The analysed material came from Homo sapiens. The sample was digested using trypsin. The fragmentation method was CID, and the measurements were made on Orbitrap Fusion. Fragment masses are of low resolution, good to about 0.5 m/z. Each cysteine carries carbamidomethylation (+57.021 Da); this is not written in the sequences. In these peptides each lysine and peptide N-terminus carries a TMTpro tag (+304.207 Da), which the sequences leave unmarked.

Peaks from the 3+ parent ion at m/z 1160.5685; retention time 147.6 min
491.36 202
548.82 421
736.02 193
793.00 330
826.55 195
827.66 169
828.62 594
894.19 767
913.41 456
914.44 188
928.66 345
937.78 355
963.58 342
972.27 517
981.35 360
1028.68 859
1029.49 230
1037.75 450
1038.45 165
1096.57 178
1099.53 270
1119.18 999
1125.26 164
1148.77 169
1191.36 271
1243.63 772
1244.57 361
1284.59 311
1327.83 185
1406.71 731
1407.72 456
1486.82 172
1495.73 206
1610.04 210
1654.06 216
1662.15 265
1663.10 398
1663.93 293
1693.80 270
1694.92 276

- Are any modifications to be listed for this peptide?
  Nope.

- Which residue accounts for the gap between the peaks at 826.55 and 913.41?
  That is a gap of 86.86, so it matches serine (S) (residue mass 87.03).

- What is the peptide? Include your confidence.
  1) KEDDFLNNAMSSLYSGWSSFTTGASR 0.99

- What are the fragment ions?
  491.36 y5; 548.82 b4(2+); 736.02 b7(2+); 793.00 b8(2+); 826.55 y8; 828.62 b9(2+); 894.19 b10(2+); 913.41 y9; 914.44 y9 13C; 937.78 b11(2+); 963.58 b3-18; 981.35 b12(2+) or b3; 1028.68 b13-18(2+); 1037.75 b13(2+); 1096.57 b4; 1099.53 y10; 1119.18 y21(2+) or b14(2+); 1191.36 b16(2+); 1243.63 y12 or b5; 1284.59 b17(2+); 1327.83 b18(2+); 1406.71 y13; 1407.72 y13 13C; 1495.73 b21(2+); 1610.04 b24(2+); 1693.80 y16; 1694.92 y16 13C

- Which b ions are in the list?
  b4, b7, b8, b9, b10, b11, b13, b16, b17, b18, b21 and b24.